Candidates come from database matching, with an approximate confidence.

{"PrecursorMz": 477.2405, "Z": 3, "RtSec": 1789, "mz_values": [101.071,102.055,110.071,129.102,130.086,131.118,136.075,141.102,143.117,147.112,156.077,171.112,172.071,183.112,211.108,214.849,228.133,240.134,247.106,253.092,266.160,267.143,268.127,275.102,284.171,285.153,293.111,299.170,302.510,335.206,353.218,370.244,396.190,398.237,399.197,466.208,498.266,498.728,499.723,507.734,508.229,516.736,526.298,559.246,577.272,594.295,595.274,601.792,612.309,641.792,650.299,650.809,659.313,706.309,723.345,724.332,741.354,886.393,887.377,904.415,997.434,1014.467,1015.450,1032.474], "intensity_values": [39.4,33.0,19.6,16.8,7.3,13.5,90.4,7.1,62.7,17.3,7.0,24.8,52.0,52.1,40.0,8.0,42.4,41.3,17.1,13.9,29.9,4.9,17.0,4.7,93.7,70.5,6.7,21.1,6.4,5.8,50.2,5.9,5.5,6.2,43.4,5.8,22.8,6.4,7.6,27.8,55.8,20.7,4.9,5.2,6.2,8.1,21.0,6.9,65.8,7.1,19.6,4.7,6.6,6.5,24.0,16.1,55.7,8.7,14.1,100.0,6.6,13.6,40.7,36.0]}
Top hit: LNGIQYENVDHK, probability 0.99
Precursor error: -0.0 ppm; Intensity explained: 83%; Bond coverage: 10 of 11; Neutral mass: 1428.700 Da
Explained peaks: 101.071 = Imm-Q, 102.055 = Imm-E, 110.071 = Imm-H, 129.102 = y1-H2O, 130.086 = y1-NH3, 136.075 = Imm-Y, 143.117 = internal GI-CO, 147.112 = y1, 171.112 = internal GI, 172.071 = internal NG, 211.108 = b2-NH3, 228.133 = b2, 253.092 = internal DH, 266.160 = y2-H2O, 267.143 = b3-H2O, 268.127 = b3-NH3, 275.102 = internal YE-H2O, 284.171 = y2, 285.153 = b3, 293.111 = internal YE, 299.170 = internal GIQ, 370.244 = a4, 398.237 = b4, 399.197 = y3, 498.266 = y4, 507.734 = y8-H2O(2+), 508.229 = y8-NH3(2+), 516.736 = y8(2+), 526.298 = b5, 594.295 = y5-H2O, 595.274 = y5-NH3, 601.792 = y10(2+), 612.309 = y5, 650.299 = y11-NH3(2+), 723.345 = y6-H2O, 724.332 = y6-NH3, 741.354 = y6, 886.393 = y7-H2O, 887.377 = y7-NH3, 904.415 = y7, 1014.467 = y8-H2O, 1015.450 = y8-NH3, 1032.474 = y8

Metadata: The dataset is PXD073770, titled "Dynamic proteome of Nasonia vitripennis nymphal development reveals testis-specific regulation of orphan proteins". Taxonomy: Nasonia vitripennis. Cleavage enzyme: trypsin. Measurements were performed with Q Exactive HF as the instrument.